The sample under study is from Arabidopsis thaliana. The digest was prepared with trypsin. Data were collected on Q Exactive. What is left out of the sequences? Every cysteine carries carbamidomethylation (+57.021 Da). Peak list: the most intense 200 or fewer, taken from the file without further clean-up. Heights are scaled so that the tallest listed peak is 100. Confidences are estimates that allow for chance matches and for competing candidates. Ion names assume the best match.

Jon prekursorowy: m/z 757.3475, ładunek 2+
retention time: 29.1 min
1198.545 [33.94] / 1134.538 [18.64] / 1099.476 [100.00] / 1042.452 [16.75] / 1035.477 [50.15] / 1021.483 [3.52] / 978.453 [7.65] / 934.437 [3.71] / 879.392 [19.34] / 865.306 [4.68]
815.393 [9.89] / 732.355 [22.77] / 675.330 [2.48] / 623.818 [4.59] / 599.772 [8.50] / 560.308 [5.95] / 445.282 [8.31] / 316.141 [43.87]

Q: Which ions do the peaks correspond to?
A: 445.28 is y4+; 560.31 is y5+ +D; 675.33 is y6+ +D; 732.36 is y7+ +G; 879.39 is y8+ +M[+15.9949]; 1042.45 is y9+ +Y; 1099.48 is y10+ +G; 1198.55 is y11+ +V; 599.77 is y11++; 815.39 is y8-CH4SO+; 978.45 is y9-CH4SO+; 1035.48 is y10-CH4SO+

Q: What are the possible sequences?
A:
#1 SEVVGYM[+15.9949]GDDNLAK 99%

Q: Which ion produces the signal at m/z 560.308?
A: m/z 560.308, ion y5+, the last 5 residues (DNLAK), charge 1+.

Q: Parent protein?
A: Malate dehydrogenase 1, mitochondrial (At1g53240, Q9ZP06), residues 80 to 93 (other genes whose proteins hold it: 3).